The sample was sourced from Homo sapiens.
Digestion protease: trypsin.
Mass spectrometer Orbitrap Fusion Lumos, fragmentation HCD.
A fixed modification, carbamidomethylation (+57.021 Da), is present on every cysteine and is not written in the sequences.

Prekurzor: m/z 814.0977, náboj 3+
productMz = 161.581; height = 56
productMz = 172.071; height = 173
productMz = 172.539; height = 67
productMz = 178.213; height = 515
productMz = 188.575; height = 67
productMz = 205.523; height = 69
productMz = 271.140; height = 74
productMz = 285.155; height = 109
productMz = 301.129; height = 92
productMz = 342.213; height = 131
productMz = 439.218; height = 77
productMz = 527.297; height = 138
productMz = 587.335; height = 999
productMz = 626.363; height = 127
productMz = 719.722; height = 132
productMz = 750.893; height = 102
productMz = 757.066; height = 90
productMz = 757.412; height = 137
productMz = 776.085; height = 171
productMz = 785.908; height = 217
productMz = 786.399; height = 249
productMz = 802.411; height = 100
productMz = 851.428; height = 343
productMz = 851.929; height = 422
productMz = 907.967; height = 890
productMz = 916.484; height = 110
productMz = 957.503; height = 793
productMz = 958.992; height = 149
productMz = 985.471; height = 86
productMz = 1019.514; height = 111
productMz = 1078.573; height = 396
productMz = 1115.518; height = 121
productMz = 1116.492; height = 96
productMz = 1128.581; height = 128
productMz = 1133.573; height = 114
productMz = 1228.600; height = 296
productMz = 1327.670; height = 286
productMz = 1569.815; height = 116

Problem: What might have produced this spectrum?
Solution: GNIK[GG]VLMATNRPDTLDPALMR, 0.99

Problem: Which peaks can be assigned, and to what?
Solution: {"y5": 587.34, "y16++": 907.97, "y17++": 957.50, "y15++ 13C": 851.93, "y18++": 1078.57, "y15++": 851.43, "y14++": 785.91, "b2": 172.07, "b4": 527.30, "internal K[GG]V": 342.21, "y10": 1128.58, "b5": 626.36, "b20++": 1133.57, "y8": 916.48, "b3": 285.16}

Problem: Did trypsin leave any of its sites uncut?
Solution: Zero missed sites.

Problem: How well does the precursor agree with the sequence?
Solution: The error is -0.6 ppm relative to the theoretical m/z of 814.0982.